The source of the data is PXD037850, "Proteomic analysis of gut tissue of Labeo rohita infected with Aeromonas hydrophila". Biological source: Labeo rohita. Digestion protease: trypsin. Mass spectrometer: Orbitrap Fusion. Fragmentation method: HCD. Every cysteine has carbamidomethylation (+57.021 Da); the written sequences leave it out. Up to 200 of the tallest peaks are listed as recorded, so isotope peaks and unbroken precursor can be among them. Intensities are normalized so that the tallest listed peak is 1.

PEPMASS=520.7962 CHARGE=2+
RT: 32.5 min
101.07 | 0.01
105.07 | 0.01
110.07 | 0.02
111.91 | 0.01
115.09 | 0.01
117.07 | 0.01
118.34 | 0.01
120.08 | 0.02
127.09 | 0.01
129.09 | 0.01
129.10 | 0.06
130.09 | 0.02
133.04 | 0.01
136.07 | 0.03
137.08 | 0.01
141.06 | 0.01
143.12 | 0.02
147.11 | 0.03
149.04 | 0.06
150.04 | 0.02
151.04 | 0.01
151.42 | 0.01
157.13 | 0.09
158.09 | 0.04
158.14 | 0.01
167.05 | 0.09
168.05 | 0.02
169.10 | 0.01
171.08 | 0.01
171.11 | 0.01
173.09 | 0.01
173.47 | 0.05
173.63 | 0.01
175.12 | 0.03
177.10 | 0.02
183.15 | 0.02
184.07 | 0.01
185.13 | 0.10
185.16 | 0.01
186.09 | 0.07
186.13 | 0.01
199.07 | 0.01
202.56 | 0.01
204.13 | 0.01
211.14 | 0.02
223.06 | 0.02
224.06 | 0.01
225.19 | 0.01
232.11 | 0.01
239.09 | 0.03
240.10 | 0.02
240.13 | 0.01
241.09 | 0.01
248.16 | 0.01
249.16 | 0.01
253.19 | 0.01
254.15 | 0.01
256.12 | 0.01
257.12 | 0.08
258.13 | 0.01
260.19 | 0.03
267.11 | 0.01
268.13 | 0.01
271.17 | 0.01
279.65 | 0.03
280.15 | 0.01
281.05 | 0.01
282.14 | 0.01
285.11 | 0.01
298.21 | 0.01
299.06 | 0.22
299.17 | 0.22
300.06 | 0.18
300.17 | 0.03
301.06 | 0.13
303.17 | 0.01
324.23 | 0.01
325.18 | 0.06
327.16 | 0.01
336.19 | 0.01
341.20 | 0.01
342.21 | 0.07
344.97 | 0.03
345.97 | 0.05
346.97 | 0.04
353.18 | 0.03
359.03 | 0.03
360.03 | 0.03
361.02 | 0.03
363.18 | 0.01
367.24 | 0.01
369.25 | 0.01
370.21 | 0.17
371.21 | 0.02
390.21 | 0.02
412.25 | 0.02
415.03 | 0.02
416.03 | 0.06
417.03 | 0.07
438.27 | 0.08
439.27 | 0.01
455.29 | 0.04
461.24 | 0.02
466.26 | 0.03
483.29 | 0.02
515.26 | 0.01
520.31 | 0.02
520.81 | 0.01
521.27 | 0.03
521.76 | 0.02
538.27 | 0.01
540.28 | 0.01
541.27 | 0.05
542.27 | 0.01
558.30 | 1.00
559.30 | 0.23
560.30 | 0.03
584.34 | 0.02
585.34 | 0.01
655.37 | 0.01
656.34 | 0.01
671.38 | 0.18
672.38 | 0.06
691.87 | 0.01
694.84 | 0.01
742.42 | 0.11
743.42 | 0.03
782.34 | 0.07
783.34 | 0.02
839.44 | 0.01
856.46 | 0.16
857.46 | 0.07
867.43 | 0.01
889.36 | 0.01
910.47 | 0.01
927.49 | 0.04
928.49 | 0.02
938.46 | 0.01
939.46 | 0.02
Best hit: LANALPASQR (prob. 99%)
Elemental formula: C44H77N15O14; Theoretical neutral mass: 1039.5774 Da; Error: +0.4 ppm; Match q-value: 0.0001; Measured neutral mass: 1039.578 Da; Stretches of unproven order: none
Peak identities:
  101.07 imm Q
  157.13 a2
  158.09 y1-NH3
  158.14 a2 iso1
  169.10 int(PA)
  175.12 y1
  183.15 int(LP-CO)
  185.13 b2
  186.09 int(AN)
  186.13 b2 iso1
  211.14 int(LP)
  257.12 int(ANA)
  258.13 int(ANA) iso1
  271.17 a3
  279.65 y5++
  280.15 y5++ iso1
  282.14 b3-NH3
  299.17 b3
  300.17 b3 iso1
  303.17 y2
  336.19 y6++
  342.21 a4
  353.18 b4-NH3
  370.21 b4
  371.21 b4 iso1
  390.21 y3
  455.29 a5
  461.24 y4
  466.26 b5-NH3
  483.29 b5
  540.28 y5-H2O
  541.27 y5-NH3
  542.27 y5-NH3 iso1
  558.30 y5
  559.30 y5 iso1
  560.30 y5 iso2
  671.38 y6
  672.38 y6 iso1
  742.42 y7
  743.42 y7 iso1
  839.44 y8-NH3
  856.46 y8
  857.46 y8 iso1
  910.47 y9-NH3
  927.49 y9
  928.49 y9 iso1